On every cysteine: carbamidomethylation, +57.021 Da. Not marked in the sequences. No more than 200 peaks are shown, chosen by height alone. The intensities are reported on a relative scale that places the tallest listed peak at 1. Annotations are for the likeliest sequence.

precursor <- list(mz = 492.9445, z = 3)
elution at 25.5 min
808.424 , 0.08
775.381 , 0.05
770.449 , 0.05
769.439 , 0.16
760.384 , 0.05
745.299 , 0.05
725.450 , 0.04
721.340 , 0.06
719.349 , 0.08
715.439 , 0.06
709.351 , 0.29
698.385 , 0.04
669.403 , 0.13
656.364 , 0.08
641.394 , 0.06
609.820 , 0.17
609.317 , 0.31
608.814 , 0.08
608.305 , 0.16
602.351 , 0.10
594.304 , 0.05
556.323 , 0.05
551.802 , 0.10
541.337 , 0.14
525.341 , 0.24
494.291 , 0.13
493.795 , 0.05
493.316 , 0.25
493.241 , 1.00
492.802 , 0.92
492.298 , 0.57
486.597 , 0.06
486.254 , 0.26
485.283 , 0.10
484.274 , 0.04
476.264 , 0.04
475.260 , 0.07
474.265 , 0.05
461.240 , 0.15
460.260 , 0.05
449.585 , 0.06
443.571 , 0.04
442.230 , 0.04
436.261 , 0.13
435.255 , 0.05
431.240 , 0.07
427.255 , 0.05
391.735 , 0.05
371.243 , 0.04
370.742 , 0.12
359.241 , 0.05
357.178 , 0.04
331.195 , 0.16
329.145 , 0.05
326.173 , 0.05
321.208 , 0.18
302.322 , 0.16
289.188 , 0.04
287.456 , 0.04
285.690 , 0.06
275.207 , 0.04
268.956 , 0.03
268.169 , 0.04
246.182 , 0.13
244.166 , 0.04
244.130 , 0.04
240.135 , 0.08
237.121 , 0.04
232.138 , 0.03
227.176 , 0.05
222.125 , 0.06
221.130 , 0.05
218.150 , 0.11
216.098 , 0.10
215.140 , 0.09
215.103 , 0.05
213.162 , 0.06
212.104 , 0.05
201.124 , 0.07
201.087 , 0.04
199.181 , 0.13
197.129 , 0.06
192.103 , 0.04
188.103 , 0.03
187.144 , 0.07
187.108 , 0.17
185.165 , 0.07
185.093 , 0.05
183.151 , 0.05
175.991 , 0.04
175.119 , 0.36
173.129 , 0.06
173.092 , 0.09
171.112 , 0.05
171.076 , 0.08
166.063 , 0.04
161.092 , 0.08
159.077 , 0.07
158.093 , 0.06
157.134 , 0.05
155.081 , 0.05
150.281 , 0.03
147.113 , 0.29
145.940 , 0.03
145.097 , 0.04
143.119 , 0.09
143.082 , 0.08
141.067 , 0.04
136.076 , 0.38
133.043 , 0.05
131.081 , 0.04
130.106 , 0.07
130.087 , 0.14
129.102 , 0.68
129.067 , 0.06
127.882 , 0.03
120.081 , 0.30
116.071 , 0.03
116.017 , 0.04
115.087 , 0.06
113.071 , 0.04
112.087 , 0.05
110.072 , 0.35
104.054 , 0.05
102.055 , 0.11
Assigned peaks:
Imm-E	102.055
Imm-R-NH3	112.087
Imm-F	120.081
y1-H2O	129.102
y1-NH3	130.087
y1-H2O isotope	130.106
y3 2+	145.097
y1	147.113
y2-NH3	201.124
y2	218.150
y3	289.188
y5	461.240
b4	485.283
y6	608.305
b6	669.403
y7	709.351
y8	808.424
ID: RKAELAVTFGDAAK [very strong]
Modifications: none
Elemental formula: C65H109N19O20
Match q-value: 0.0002
Observed mass: 1475.812 Da

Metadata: organism=Giardia duodenalis assemblage B. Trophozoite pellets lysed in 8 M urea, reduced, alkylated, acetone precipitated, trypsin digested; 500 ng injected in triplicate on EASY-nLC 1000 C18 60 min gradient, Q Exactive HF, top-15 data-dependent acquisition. Experimental condition: strain: WBC6; material: trophozoites; genotype: wild type (untransfected); medium: modified TYI-S-33. Enzyme: trypsin. The spectra come from Q Exactive HF, and fragmentation was by HCD.